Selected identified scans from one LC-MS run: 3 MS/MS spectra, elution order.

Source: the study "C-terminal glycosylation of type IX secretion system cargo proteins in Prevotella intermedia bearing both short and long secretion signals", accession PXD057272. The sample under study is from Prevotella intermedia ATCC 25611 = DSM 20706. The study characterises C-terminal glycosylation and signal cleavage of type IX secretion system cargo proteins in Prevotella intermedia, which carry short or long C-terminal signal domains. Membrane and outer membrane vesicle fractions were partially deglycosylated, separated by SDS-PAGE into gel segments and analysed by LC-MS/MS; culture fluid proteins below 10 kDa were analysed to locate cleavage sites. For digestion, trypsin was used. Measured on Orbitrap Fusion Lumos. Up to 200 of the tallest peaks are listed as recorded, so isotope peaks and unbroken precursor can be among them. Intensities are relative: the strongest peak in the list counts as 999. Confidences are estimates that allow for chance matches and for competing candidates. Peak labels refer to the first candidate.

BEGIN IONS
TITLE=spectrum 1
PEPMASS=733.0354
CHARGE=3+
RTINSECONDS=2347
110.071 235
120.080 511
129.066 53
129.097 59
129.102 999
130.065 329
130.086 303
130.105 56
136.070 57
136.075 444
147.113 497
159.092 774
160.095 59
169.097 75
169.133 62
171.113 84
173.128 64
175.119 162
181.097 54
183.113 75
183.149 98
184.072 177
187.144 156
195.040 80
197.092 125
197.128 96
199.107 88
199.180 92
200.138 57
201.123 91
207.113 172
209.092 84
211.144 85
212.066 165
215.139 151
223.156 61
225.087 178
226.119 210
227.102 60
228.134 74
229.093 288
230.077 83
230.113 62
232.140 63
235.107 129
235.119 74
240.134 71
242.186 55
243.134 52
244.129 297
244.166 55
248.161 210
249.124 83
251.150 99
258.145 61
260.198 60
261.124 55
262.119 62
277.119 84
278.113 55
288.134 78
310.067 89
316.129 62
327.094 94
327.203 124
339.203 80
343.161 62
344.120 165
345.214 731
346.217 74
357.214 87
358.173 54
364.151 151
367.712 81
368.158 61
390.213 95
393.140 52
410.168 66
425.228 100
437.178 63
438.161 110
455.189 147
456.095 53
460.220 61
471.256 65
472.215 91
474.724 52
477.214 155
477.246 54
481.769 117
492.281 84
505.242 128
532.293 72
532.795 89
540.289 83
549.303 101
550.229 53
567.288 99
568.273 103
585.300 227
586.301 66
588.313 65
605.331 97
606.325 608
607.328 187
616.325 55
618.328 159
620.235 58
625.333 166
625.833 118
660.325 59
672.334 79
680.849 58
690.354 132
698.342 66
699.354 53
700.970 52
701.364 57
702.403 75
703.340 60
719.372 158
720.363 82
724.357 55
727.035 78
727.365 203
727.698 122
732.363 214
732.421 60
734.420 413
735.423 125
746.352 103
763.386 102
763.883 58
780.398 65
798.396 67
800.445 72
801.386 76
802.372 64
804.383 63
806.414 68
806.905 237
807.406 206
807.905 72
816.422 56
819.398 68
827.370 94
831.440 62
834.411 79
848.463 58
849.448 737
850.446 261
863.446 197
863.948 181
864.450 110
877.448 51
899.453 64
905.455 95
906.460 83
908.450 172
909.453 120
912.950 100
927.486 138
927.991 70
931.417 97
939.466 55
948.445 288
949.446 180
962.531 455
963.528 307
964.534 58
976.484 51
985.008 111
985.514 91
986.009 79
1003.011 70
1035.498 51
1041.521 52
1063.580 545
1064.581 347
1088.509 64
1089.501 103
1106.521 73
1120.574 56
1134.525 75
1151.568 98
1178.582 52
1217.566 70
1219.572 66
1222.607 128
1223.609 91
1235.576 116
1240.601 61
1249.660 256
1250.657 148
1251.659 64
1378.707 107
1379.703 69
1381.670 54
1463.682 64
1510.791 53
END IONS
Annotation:
147.113,y1
248.161,y2
345.214,y3
492.281,y4
549.303,y5
606.325,y6
367.712,y7(2+)
848.463,y8
806.414,y14(2+)
229.093,b2
344.120,b3
472.215,b4
585.300,b5
672.334,b6
819.398,b7
948.445,b8
474.724,b8(2+)
1134.525,b9
1235.576,b10
129.102,y1-H2O
130.086,y1-NH3
327.203,y3-H2O
588.313,y6-H2O
831.440,y8-NH3
616.325,y11-NH3(2+)
680.849,y12-NH3(2+)
212.066,b2-NH3
327.094,b3-NH3
455.189,b4-NH3
567.288,b5-H2O
568.273,b5-NH3
801.386,b7-H2O
802.372,b7-NH3
931.417,b8-NH3
1217.566,b10-H2O
316.129,a3
1106.521,a9
727.035,precursor-NH3(3+)
262.119,internal GGF
357.214,internal DKI
358.173,internal NDK
364.151,internal SFE
390.213,internal KGGF
471.256,internal NDKI
550.229,internal SFEW
120.080,imm(F)
159.092,imm(W)
130.105,y1-H2O iso1
160.095,imm(W) iso1
346.217,y3 iso1
586.301,b5 iso1
607.328,y6 iso1
727.365,precursor-NH3(3+) iso1
727.698,precursor-NH3(3+) iso2
949.446,b8 iso1
Sequence: NNDKISFEWTINKGGFPTK selected as M+1 (prob. 90%)
Matched intensity: 36% | Bond coverage: 17 of 18

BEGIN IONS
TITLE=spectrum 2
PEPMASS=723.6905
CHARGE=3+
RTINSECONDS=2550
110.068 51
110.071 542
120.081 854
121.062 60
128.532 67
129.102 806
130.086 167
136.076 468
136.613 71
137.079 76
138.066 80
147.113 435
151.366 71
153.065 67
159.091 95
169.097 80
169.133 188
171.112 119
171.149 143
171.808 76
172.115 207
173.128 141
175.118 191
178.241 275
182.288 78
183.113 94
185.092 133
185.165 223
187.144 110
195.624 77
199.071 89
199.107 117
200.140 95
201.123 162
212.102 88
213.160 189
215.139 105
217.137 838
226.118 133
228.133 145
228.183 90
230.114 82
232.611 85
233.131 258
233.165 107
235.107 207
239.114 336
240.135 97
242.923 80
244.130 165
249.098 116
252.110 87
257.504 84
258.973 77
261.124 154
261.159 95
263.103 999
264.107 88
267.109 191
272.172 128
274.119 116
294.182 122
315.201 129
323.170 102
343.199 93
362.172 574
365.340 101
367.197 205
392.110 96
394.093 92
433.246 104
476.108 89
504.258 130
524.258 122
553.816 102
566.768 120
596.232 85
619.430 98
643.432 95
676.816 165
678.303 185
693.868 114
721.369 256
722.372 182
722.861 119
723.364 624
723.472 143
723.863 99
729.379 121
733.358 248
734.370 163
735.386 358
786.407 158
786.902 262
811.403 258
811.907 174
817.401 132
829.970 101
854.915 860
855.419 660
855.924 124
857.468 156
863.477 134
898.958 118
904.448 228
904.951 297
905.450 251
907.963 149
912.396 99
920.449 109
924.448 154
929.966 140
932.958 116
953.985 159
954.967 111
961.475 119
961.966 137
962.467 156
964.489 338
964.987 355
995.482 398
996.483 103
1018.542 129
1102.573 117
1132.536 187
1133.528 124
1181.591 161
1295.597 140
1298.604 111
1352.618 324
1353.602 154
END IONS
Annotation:
147.113,y1
367.197,y3
504.258,y4
811.403,y14(2+)
854.915,y15(2+)
904.448,y16(2+)
953.985,y17(2+)
263.103,b2
362.172,b3
129.102,y1-H2O
130.086,y1-NH3
235.107,a2
226.118,internal VSG-H2O
244.130,internal VSG
343.199,internal VVSG
110.071,imm(H)
120.081,imm(F)
136.076,imm(Y)
137.079,imm(Y) iso1
264.107,b2 iso1
811.907,y14(2+) iso1
855.419,y15(2+) iso1
855.924,y15(2+) iso2
904.951,y16(2+) iso1
905.450,y16(2+) iso2
Sequence: FDVVSGIIGYHAFVC[Carbamidomethyl]HGYK (prob. 90%)
Mass error: -0.8 ppm | Matched intensity: 36% | Bond coverage: 7 of 18

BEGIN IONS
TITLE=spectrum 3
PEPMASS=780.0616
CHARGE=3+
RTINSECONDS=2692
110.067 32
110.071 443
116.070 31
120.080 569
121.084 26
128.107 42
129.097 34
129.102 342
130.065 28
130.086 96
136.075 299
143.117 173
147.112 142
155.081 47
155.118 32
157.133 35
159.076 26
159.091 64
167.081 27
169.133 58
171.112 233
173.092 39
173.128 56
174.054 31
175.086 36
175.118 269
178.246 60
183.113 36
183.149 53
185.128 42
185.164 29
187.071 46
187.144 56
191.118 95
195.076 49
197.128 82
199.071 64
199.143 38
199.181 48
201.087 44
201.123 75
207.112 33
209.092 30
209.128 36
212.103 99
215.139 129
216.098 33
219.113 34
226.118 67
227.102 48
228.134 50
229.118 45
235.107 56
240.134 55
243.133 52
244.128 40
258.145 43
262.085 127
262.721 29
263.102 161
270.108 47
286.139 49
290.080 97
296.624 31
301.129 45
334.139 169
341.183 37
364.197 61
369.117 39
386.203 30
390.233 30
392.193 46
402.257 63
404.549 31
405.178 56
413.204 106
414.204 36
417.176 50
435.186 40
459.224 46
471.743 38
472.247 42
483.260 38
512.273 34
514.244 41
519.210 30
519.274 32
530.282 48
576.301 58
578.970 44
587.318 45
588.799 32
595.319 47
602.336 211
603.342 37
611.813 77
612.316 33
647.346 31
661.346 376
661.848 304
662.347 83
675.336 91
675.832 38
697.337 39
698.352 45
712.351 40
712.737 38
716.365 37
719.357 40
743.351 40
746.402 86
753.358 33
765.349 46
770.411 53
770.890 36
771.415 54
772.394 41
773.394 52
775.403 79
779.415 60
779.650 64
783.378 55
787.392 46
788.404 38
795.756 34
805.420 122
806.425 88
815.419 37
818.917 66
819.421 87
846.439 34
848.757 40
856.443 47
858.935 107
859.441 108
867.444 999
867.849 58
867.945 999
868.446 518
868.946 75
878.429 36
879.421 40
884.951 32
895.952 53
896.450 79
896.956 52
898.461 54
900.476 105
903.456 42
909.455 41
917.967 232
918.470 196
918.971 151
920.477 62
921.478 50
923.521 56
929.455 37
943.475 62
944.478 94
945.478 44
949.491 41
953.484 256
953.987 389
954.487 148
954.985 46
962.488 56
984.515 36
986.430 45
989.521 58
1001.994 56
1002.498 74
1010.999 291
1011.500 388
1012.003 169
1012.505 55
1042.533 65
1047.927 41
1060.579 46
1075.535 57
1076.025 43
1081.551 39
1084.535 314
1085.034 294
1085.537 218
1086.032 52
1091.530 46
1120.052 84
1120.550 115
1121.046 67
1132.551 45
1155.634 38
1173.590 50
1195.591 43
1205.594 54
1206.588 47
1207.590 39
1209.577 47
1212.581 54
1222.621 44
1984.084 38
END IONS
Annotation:
175.118,y1
402.257,y3
602.336,y5
530.282,y9(2+)
1222.621,y10
611.813,y10(2+)
661.346,y11(2+)
775.403,y13(2+)
818.917,y14(2+)
867.444,y15(2+)
917.967,y16(2+)
953.484,y17(2+)
1010.999,y18(2+)
1084.535,y19(2+)
1120.052,y20(2+)
171.112,b2
1042.533,y9-NH3
1205.594,y10-NH3
858.935,y15-NH3(2+)
909.455,y16-NH3(2+)
944.478,y17-H2O(2+)
1001.994,y18-H2O(2+)
1075.535,y19-H2O(2+)
143.117,a2
155.081,internal AT-H2O
159.076,internal DA-CO
173.092,internal AT
173.128,internal SL-CO
183.113,internal SL-H2O
187.071,internal DA
191.118,internal AF-CO
201.087,internal AE
201.123,internal SL
219.113,internal AF
229.118,internal LD
235.107,internal FD-CO
263.102,internal FD
286.139,internal TPS
334.139,internal AFD
405.178,internal AFDA
413.204,internal PSLD
435.186,internal FDAT
512.273,internal PSLDV
675.336,internal PSLDVY
120.080,imm(F)
136.075,imm(Y)
121.084,imm(F) iso1
414.204,internal PSLD iso1
603.342,y5 iso1
612.316,y10(2+) iso1
661.848,y11(2+) iso1
662.347,y11(2+) iso2
819.421,y14(2+) iso1
859.441,y15-NH3(2+) iso1
867.945,y15(2+) iso1
868.446,y15(2+) iso2
868.946,y15(2+) iso3
918.470,y16(2+) iso1
918.971,y16(2+) iso2
953.987,y17(2+) iso1
954.487,y17(2+) iso2
954.985,y17(2+) iso3
1002.498,y18-H2O(2+) iso1
1011.500,y18(2+) iso1
1012.003,y18(2+) iso2
1012.505,y18(2+) iso3
1085.034,y19(2+) iso1
1085.537,y19(2+) iso2
1086.032,y19(2+) iso3
1120.550,y20(2+) iso1
1121.046,y20(2+) iso2
1206.588,y10-NH3 iso1
1207.590,y10-NH3 iso2
Sequence: VAFDATPSLDVYLQTDAEARR (prob. 99%)
Mass error: +1.2 ppm | Matched intensity: 62% | Bond coverage: 14 of 20